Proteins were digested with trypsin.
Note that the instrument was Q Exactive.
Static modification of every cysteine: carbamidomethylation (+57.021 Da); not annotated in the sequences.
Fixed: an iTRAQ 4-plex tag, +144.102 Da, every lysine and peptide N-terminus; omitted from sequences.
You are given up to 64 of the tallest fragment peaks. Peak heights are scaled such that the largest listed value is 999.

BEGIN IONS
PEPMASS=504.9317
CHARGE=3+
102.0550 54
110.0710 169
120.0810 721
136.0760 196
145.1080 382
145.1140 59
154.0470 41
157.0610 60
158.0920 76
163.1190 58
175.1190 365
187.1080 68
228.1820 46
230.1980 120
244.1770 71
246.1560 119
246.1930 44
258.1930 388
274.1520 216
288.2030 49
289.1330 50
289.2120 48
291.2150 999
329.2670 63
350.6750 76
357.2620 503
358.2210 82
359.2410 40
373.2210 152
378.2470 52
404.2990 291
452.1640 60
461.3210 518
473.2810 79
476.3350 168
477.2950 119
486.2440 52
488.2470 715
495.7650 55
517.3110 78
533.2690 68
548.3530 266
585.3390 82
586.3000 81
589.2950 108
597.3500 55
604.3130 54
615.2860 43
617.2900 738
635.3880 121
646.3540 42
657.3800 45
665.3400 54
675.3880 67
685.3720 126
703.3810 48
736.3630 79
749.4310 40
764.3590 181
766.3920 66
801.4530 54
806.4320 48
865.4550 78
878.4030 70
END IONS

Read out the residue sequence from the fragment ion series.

The precursor, m/z 504.9317 with charge state 3+, has neutral mass 1511.773 Da.

y-ion ladder, read starting at the C-terminus, from H2O plus a proton (19.018):
y1 291.2150: +272.1972 = K(+144.10)
y2 404.2990: +113.0840 = L/I
y3 461.3210: +57.0220 = G
y4 548.3530: +87.0320 = S
y5 635.3880: +87.0350 = S
y6 749.4310: +114.0430 = N
From the final y ion to the full peptide (MH+): 763.35 = an open gap

From the N-terminus, the b series, with one proton (1.007) as its origin:
b1 274.1520: +273.1447 = E with the terminal +144.10
b2 373.2210: +99.0690 = V
b3 488.2470: +115.0260 = D
b4 617.2900: +129.0430 = E
b5 764.3590: +147.0690 = F
b6 878.4030: +114.0440 = N

Match = EVDEFNSSGLK, mass (calc.) = 1511.771 Da. The ladders do not distinguish L from I.

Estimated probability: 0.99
Fragment annotation: 102.06 = immonium E, 120.08 = immonium F, 145.11 = cleaved tag, 246.16 = a1, 274.15 = b1, 291.22 = y1, 373.22 = b2, 404.30 = y2, 461.32 = y3, 488.25 = b3, 548.35 = y4, 589.30 = a4, 617.29 = b4, 635.39 = y5, 736.36 = a5, 749.43 = y6, 764.36 = b5, 878.40 = b6